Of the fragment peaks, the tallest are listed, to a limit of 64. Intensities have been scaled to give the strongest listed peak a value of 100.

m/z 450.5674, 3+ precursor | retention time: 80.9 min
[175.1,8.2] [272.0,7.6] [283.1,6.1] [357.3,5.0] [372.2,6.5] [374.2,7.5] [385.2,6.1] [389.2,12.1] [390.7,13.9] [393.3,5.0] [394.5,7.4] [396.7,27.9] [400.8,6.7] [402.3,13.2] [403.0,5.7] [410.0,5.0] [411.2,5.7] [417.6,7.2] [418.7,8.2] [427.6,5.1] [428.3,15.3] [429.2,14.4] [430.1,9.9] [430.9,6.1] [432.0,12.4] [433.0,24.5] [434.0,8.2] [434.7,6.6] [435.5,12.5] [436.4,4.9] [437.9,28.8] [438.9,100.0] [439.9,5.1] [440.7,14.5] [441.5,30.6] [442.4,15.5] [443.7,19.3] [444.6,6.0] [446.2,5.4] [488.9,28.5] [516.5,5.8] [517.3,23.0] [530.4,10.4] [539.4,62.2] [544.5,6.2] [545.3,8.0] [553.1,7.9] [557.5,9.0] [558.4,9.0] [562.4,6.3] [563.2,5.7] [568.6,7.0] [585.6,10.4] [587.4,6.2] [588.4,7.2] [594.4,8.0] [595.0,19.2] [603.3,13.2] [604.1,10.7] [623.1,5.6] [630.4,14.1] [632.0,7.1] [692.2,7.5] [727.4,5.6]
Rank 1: SGQTGMDKVGTLR (confidence 0.99)
Formula: C54H96N18O20S
Calculated monoisotopic mass: 1348.6769 Da
Bonds covered: 9 of 12
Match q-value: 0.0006
Measured neutral mass: 1348.680 Da
Residues the ladder does not order: G5-M6, D7-K8, T11-L12
Explained peaks:
175.1 → y1
374.2 → b4
389.2 → y3
428.3 → y4-18
443.7 → b9-18^2
446.2 → y4
488.9 → y9^2
539.4 → y10^2
545.3 → y5
562.4 → b6
588.4 → b12^2
603.3 → y11^2
632.0 → y12^2

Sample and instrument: The digesting enzyme was trypsin. MS2 spectra: CID, acquired on LTQ Orbitrap. Fragment tolerance: 0.5 m/z.